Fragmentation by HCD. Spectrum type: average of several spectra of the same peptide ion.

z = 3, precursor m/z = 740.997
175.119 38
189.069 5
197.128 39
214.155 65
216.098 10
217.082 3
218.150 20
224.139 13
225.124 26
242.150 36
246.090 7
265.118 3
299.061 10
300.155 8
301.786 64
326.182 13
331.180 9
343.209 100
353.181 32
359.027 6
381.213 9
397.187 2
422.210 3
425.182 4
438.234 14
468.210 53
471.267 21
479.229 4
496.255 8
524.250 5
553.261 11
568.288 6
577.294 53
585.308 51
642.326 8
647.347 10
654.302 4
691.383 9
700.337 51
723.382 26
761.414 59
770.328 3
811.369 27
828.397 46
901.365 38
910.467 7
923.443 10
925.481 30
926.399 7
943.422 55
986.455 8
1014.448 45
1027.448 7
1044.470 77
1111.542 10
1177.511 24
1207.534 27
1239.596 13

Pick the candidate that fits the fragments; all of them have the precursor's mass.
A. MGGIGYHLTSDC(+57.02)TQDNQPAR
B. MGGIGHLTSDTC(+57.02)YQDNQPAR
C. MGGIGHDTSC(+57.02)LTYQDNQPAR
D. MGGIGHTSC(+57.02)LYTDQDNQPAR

D, MGGIGHTSC(+57.02)LYTDQDNQPAR. Looking at matched b and y ions, we get 8 for A, 9 for B, 9 for C and 16 for D.

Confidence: 99%
Peak identities:
y1	175.12
y3	343.21
y4	471.27
y5	585.31
y6	700.34
y7	828.40
y8	943.42
y9	1044.47
y10	1207.53
b2	189.07
b3	246.09
b6	553.26
b7	654.30
b9	901.37
b10	1014.45
b11	1177.51
y3-NH3	326.18
y5-NH3	568.29
y7-NH3	811.37
y8-NH3	926.40
y9-NH3	1027.45
a10	986.46
int. TD	217.08
int. YT	265.12